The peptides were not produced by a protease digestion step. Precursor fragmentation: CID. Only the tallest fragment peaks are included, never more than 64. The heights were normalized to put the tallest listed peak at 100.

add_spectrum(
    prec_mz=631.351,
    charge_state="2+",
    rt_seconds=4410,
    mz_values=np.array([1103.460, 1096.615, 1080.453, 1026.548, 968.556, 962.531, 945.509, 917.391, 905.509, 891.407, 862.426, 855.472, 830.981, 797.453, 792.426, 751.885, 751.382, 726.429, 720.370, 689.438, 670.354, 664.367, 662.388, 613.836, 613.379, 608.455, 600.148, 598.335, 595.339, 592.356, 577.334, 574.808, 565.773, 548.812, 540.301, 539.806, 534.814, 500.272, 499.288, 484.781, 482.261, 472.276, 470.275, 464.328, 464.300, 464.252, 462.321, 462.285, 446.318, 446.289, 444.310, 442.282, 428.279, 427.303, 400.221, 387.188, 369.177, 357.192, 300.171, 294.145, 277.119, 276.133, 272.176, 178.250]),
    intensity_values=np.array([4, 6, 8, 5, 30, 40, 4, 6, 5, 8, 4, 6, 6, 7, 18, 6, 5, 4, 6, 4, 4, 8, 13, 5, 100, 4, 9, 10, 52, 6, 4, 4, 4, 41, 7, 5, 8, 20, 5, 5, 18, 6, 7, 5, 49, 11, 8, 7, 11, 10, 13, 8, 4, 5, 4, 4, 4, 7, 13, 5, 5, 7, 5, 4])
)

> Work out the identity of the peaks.
  294.15 y2
  664.37 y5
  792.43 y6
  905.51 y7
  962.53 y8
  574.81 y9++
  300.17 b2
  357.19 b3
  470.28 b4
  598.34 b5
  726.43 b6
  855.47 b7
  968.56 b8
  484.78 b8++
  1096.62 b9
  548.81 b9++
  276.13 y2-H2O
  277.12 y2-NH3
  945.51 y8-NH3
  539.81 b9-H2O++
  540.30 b9-NH3++
  272.18 a2
  442.28 a4
  499.29 int. IQKE

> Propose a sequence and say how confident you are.
1. LWGIQKELQF | 0.99

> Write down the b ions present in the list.
b2, b3, b4, b5, b6, b7, b8 and b9.

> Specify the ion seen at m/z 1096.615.
The peak at m/z 1096.615 is the ion b9, which here means the first 9 residues (LWGIQKELQ), charge 1+.

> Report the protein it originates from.
L-lactate dehydrogenase A chain (LDHA, P00338), residues 323 to 332.